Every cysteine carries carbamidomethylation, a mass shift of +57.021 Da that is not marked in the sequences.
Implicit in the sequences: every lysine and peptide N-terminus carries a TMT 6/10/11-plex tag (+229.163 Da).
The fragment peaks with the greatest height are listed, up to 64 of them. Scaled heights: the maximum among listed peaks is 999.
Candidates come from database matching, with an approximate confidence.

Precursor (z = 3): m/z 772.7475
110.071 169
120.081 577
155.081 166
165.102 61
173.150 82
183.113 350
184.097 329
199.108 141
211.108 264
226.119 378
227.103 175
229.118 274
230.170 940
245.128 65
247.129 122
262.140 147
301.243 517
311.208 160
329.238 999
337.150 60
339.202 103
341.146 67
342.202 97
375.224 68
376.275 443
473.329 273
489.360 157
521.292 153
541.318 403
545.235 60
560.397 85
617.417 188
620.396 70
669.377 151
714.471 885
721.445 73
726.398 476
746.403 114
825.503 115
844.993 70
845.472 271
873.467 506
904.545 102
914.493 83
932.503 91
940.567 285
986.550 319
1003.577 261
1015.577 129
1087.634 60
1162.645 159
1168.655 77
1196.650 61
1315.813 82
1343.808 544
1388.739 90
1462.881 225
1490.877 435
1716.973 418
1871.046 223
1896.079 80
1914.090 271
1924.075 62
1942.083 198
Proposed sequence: SGFPQVSMFFTHTFPK 99%
Modifications: only the fixed ones
Elemental formula: C105[13C]8H164N22[15N]2O26S
Theoretical neutral mass: 2315.2178 Da
Mass error: +1.2 ppm
Matched intensity: 22%
Backbone bonds with an ion: 8 of 15
Protein match: Histidine-rich glycoprotein (HRG, P04196)
Organism: Homo sapiens
Neutral mass: 2315.221 Da
Residues whose order the peaks leave open: S1-F3, P4-Q5, M8-H12
Peak identities: {"110.071": "imm H", "120.081": "imm F", "230.170": "cleaved tag", "376.275": "y1", "473.329": "y2", "521.292": "b3", "620.396": "y3", "721.445": "y4", "746.403": "b5", "845.472": "b6", "914.493": "b7-18", "932.503": "b7"}

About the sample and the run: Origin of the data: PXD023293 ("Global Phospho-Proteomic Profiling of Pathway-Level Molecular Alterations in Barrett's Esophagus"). The sample was prepared from Homo sapiens. Sample conditions: material: esophageal biopsy; multiplexed: Barrett's esophagus, paired adjacent normal and non-Barrett's control biopsies. Digestion was done with trypsin. Instrument = Q Exactive HF-X. Fragment peaks have been charge-reduced to 1+ wherever their charge could be determined.